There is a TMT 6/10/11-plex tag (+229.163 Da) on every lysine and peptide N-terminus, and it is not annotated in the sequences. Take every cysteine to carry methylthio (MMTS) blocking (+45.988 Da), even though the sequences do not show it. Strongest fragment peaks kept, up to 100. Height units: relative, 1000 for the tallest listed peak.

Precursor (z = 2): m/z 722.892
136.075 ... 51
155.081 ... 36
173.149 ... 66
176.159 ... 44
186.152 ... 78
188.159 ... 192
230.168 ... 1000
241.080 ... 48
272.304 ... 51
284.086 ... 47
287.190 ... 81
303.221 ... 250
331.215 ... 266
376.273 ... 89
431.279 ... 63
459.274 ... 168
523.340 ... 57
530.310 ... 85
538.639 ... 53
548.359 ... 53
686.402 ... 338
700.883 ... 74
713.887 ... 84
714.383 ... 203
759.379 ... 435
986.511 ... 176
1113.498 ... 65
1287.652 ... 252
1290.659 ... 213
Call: TQANDYFK
Probability correct: 0.99
Elemental formula: C60[13C]8H103N13[15N]2O19
Bond coverage: 6 of 7
Peak assignments: 230.168 = intact tag, 759.379 = b5, 686.402 = y3, 331.215 = b1, 303.221 = a1, 714.383 = parent-NH3++, 986.511 = y6, 459.274 = b2, 376.273 = y1, 530.310 = b3, 713.887 = parent-H2O++, 431.279 = a2, 523.340 = y2, 136.075 = imm. Y

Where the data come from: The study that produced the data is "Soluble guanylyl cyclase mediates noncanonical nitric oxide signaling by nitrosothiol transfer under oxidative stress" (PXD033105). The study's record names Mus musculus and Rattus norvegicus. Proteins digested with trypsin, TMT 10-plex labelled, pooled, high-pH RP fractionated; biotinylated (formerly S-nitrosated) peptides enriched by avidin affinity; nano-LC C18 on Orbitrap, data-dependent CID MS/MS. Proteolytic enzyme: trypsin. Which instrument? Q Exactive HF.